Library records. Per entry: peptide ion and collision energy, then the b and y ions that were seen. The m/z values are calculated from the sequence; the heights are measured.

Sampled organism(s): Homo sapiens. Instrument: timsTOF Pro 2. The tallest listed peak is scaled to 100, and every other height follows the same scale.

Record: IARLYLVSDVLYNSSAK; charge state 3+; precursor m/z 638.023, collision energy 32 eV
BEGIN PEAKS
341.230 = 18 = b3
365.734 = 19 = b6²⁺
391.706 = 17 = y7²⁺
392.214 = 9 = y4
415.268 = 13 = b7²⁺
441.240 = 21 = y8²⁺
454.314 = 7 = b4
458.784 = 25 = b8²⁺
506.257 = 13 = y5
516.298 = 17 = b9²⁺
617.377 = 64 = b5
669.320 = 100 = y6
703.906 = 10 = b12²⁺
730.461 = 54 = b6
782.404 = 41 = y7
829.529 = 19 = b7
864.470 = 9 = y15²⁺
881.473 = 9 = y8
883.478 = 6 = b16²⁺
916.561 = 9 = b8
996.500 = 12 = y9
1031.588 = 16 = b9
1083.532 = 14 = y10
1130.657 = 12 = b10
1243.741 = 7 = b11
END PEAKS

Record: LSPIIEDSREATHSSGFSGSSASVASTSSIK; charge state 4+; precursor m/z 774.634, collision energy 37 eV
BEGIN PEAKS
396.727 = 83 = y8²⁺
524.344 = 87 = b5
535.309 = 58 = y5
606.317 = 94 = b11²⁺
622.341 = 56 = y6
693.378 = 59 = y7
725.370 = 42 = b13²⁺
768.414 = 37 = b7
792.446 = 65 = y8
812.402 = 50 = b15²⁺
879.478 = 67 = y9
892.427 = 100 = y19²⁺
950.515 = 33 = y10
957.963 = 50 = b18²⁺
986.474 = 28 = b19²⁺
1029.990 = 73 = b20²⁺
1037.547 = 31 = y11
1042.990 = 56 = y22²⁺
1073.506 = 93 = b21²⁺
1109.025 = 88 = b22²⁺
1124.579 = 87 = y12
1152.541 = 52 = b23²⁺
1181.601 = 31 = y13
1286.592 = 22 = y26²⁺
1375.149 = 37 = b28²⁺
1418.665 = 49 = b29²⁺
END PEAKS

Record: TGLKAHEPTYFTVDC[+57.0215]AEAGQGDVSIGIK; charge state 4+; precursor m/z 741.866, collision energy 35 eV
BEGIN PEAKS
317.218 = 48 = y3
458.759 = 59 = y9²⁺
517.334 = 100 = y5
608.352 = 82 = b6
616.403 = 45 = y6
623.317 = 69 = b11²⁺
673.841 = 68 = b12²⁺
723.375 = 50 = b13²⁺
731.430 = 36 = y7
737.394 = 15 = b7
780.888 = 50 = b14²⁺
788.451 = 63 = y8
834.447 = 42 = b8
860.904 = 41 = b15²⁺
896.422 = 43 = b16²⁺
916.510 = 38 = y9
960.943 = 39 = b17²⁺
973.531 = 81 = y10
1044.568 = 46 = y11
1098.558 = 32 = b10
1173.611 = 21 = y12
END PEAKS

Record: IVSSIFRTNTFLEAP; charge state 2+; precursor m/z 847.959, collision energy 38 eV
BEGIN PEAKS
300.192 = 31 = b3
316.150 = 11 = y3
387.224 = 50 = b4
429.234 = 54 = y4
500.308 = 45 = b5
803.477 = 46 = b7
892.441 = 27 = y8
904.525 = 26 = b8
1018.568 = 46 = b9
1048.542 = 69 = y9
1119.616 = 38 = b10
1195.611 = 29 = y10
1266.684 = 20 = b11
1308.695 = 46 = y11
1379.768 = 100 = b12
1395.727 = 47 = y12
1482.759 = 40 = y13
1508.811 = 29 = b13
1579.848 = 66 = b14
1581.827 = 35 = y14
END PEAKS

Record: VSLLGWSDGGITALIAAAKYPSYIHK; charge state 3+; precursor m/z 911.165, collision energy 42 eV
BEGIN PEAKS
300.192 = 57 = b3
413.276 = 55 = b4
470.297 = 41 = b5
656.377 = 47 = b6
744.404 = 50 = y6
773.443 = 100 = y14²⁺
907.467 = 45 = y7
909.020 = 54 = y17²⁺
995.044 = 62 = y19²⁺
1035.562 = 43 = y8
1038.560 = 45 = y20²⁺
1131.599 = 74 = y21²⁺
1160.110 = 97 = y22²⁺
1216.652 = 79 = y23²⁺
1370.731 = 21 = b14
END PEAKS

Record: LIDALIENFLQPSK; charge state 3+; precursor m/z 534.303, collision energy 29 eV
BEGIN PEAKS
331.198 = 72 = y3
342.202 = 92 = b3
413.239 = 79 = b4
459.256 = 39 = y4
526.324 = 53 = b5
572.340 = 100 = y5
719.409 = 85 = y6
833.452 = 60 = y7
882.493 = 62 = b8
962.494 = 65 = y8
1029.562 = 42 = b9
END PEAKS

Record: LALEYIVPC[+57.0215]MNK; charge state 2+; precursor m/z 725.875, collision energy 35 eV
BEGIN PEAKS
427.255 = 62 = b4
590.318 = 33 = b5
649.280 = 100 = y5
703.403 = 78 = b6
748.348 = 79 = y6
802.471 = 51 = b7
861.432 = 78 = y7
1024.495 = 68 = y8
1153.538 = 33 = y9
1266.622 = 76 = y10
1337.659 = 30 = y11
END PEAKS